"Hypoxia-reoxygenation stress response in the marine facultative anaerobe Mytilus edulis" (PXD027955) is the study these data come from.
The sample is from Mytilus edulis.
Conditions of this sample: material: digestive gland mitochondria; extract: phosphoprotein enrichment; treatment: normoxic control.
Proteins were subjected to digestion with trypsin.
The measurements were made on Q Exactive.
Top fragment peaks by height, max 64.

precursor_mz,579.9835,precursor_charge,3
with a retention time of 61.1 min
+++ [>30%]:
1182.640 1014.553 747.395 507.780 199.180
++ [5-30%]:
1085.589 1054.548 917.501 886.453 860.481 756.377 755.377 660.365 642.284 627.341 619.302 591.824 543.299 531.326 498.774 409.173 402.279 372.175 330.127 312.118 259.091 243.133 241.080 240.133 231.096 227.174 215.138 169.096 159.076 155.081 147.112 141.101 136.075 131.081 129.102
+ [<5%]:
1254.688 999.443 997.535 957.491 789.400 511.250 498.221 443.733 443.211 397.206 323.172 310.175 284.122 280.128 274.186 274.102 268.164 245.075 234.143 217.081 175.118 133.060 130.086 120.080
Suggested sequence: IIEEAPAPGLSEEVRK
Confidence in the match: near certain
Modified residues: none; Elemental formula: C76H128N20O26; Error: -1.3 ppm; Cleavages seen: 12 of 15; Neutral mass: 1736.929 Da; Stretches of unproven order: V14-R15
Fragment annotation: 129.10 -> y1-H2O+; 130.09 -> y1-NH3+; 141.10 -> internal AP-CO; 147.11 -> y1+; 155.08 -> internal PG; 169.10 -> internal AP; 199.18 -> a2+; 215.14 -> internal IE-CO; 217.08 -> internal SE; 227.17 -> b2+; 231.10 -> internal EE-CO; 240.13 -> internal APA; 241.08 -> internal EE-H2O; 243.13 -> internal IE; 259.09 -> internal EE; 268.16 -> internal PGL; 312.12 -> internal EEA-H2O; 323.17 -> internal PAPG; 330.13 -> internal EEA; 372.18 -> internal IEE; 402.28 -> y3+; 443.21 -> internal IEEA; 498.77 -> y9-H2O++; 507.78 -> y9++; 531.33 -> y4+; 543.30 -> y10++; 591.82 -> y11++; 627.34 -> y12++; 660.37 -> y5+; 747.40 -> y6+; 860.48 -> y7+; 917.50 -> y8+; 997.54 -> y9-NH3+; 1014.55 -> y9+; 1085.59 -> y10+; 1182.64 -> y11+